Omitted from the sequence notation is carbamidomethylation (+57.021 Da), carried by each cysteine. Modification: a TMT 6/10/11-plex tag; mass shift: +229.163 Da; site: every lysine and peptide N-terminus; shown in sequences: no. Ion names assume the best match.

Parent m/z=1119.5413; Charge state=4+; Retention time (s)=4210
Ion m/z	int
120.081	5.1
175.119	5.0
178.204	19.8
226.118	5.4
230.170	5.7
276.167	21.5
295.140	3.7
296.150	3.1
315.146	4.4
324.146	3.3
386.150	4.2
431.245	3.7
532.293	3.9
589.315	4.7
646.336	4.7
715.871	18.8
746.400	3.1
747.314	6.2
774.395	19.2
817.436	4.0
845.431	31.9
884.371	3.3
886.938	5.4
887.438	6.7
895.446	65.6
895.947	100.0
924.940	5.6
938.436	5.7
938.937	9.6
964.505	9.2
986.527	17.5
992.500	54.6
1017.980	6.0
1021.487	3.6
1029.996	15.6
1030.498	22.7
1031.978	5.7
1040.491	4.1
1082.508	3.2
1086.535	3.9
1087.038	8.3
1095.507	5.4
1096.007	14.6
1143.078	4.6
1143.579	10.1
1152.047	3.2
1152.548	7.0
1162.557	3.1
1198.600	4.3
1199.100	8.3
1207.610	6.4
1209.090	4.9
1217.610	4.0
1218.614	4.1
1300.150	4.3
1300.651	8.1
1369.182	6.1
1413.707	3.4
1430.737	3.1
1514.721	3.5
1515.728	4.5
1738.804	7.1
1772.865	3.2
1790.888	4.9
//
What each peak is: y1 +R (175.119) | y2 +T (276.167) | y9 (986.527) | y13 (1430.737) | y13²⁺ (715.871) | y16²⁺ +PFD (895.446) | y19²⁺ +PGD (1029.996) | y20²⁺ +L (1086.535) | y21²⁺ +I (1143.078) | y23²⁺ +WQ (1300.150) | b2 +SN (431.245) | b3 +T (532.293) | b4 +G (589.315) | b5 +G (646.336) | b6 +Q (774.395) | b7 +A (845.431) | b8 +F (992.500) | b10 +PQ (1217.610) | b14 (1738.804) | b15²⁺ +H (938.436) | b17²⁺ +WQ (1095.507) | b18²⁺ +I (1152.047) | y13-NH3 (1413.707) | y16-NH3 (1772.865) | y16-NH3²⁺ (886.938) | y19-NH3²⁺ (1021.487) | y22-NH3²⁺ (1198.600) | a6 (746.400) | a7 (817.436) | a8 (964.505) | int PQ (226.118) | int HW-CO (296.150) | int WQ (315.146) | int HW (324.146) | int PQC (386.150) | int PQCVFD (747.314) | immonium F (120.081) | intact tag (230.170) | y16-NH3²⁺ iso1 (887.438) | y16²⁺ iso1 (895.947) | b15²⁺ iso1 (938.937) | y19²⁺ iso1 (1030.498) | y20²⁺ iso1 (1087.038) | b17²⁺ iso1 (1096.007) | y21²⁺ iso1 (1143.579) | b18²⁺ iso1 (1152.548) | y22-NH3²⁺ iso1 (1199.100) | b10 iso1 (1218.614) | y23²⁺ iso1 (1300.651)
Proposed sequence: SNTGGQAFPQCVFDHWQILPGDPFDNSSRPSQVVAETR via the M+1 peak
Match confidence: high
Modified residues: only the fixed ones
Chemical formula: C193[13C]4H294N55[15N]O62S
Bonds covered: 18 of 37
Protein: Elongation factor 2 (Eef2, P58252)
Species: Mus musculus
Residues the ladder does not order: S1-N2, P9-Q10, C11-D14, W16-Q17, P20-D22, P23-D25, N26-R29, P30-E36

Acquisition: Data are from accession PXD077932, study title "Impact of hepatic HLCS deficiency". The origin of the sample is Mus musculus. Sample details: run type: fraction series; material: liver; genotype: Hlcs floxed; time: 24 h fasted; tmt mix: eGFP-injected control and iCre-injected Hlcs liver knockout; fraction: 7. Protein cleavage by trypsin. Data were collected with HCD fragmentation on Orbitrap Fusion Lumos.